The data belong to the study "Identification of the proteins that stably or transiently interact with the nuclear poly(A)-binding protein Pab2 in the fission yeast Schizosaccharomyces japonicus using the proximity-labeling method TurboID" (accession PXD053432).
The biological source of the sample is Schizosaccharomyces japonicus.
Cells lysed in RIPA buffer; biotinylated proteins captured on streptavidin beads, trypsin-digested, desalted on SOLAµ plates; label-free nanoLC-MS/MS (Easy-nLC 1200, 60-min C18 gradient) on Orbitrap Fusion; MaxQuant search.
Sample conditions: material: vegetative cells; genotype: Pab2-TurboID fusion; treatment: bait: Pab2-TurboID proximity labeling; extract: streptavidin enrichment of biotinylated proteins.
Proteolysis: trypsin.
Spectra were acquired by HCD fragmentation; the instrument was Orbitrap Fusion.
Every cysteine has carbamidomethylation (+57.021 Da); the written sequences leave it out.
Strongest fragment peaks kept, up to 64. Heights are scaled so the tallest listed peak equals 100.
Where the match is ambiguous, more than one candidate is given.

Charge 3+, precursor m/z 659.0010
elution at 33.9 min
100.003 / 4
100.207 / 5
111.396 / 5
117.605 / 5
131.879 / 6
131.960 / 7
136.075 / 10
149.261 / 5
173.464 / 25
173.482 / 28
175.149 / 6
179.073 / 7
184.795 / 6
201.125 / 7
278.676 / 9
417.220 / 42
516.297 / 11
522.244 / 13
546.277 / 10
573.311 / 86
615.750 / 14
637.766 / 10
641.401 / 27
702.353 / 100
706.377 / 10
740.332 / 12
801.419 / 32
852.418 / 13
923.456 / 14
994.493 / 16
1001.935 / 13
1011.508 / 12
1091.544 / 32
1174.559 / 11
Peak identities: 417.220: y(4) | 573.311: y(6) | 702.353: y(7) | 801.419: y(8) | 1011.508: b(10) | 1174.559: b(11) | 994.493: b(10)-NH3 | 136.075: Imm-Y
Sequence: GKNPVIEGDTYVEGVGQGR (0.90)
Modifications: none | Chemical formula: C84H135N25O30 | Precursor mass error: +0.3 ppm | Share of listed intensity explained: 50% | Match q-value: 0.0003 | Measured neutral mass: 1973.981 Da